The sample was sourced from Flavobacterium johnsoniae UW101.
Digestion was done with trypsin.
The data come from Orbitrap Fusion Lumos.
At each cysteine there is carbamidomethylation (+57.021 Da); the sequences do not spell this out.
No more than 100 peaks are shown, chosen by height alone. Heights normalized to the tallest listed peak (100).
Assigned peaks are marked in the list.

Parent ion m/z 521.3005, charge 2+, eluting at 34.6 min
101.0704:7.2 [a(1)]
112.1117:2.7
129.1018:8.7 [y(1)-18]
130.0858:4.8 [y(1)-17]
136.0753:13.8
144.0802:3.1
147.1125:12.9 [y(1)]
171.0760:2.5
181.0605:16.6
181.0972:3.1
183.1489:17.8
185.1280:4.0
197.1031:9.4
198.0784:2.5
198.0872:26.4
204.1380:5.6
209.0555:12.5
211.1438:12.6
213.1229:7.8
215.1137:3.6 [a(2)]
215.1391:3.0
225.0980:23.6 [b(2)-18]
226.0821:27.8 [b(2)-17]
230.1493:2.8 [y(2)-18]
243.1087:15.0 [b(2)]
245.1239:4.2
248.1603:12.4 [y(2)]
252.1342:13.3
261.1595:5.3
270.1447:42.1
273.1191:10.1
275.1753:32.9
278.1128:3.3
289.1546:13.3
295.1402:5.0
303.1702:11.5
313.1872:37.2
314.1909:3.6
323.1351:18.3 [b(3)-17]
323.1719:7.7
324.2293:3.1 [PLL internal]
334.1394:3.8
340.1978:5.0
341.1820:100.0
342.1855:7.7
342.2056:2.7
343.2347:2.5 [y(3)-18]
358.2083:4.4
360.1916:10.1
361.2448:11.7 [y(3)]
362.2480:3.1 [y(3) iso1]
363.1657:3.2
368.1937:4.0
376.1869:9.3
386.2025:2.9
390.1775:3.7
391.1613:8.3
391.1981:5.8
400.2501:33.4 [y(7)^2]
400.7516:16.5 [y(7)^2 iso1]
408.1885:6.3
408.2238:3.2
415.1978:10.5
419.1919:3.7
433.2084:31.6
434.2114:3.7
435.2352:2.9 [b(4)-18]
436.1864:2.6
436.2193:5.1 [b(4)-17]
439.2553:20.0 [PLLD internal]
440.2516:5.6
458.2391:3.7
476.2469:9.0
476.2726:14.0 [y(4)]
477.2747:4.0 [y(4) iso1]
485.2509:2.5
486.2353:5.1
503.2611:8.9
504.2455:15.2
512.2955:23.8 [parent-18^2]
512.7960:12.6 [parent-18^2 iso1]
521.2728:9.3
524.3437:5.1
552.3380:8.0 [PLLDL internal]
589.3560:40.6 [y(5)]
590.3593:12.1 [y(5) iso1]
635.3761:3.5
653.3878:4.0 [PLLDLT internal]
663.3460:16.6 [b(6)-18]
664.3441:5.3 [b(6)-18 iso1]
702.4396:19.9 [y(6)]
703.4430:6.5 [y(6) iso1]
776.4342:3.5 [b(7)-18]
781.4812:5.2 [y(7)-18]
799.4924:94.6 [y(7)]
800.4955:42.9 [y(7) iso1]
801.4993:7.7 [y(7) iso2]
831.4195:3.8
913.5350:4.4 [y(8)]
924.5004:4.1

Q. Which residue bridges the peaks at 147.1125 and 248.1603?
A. The gap comes to 101.0478. The residue that fits is threonine (T), residue mass 101.0477.

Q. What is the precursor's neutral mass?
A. Take the m/z, subtract 1.00728, multiply what remains by 2, and you get 1040.586 Da.

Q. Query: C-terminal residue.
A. K, lysine.

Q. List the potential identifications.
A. QNPLLDLTK
Confidence: 99%

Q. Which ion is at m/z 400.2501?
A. m/z 400.2501 is y(7)^2: the last 7 residues (PLLDLTK), charge 2+.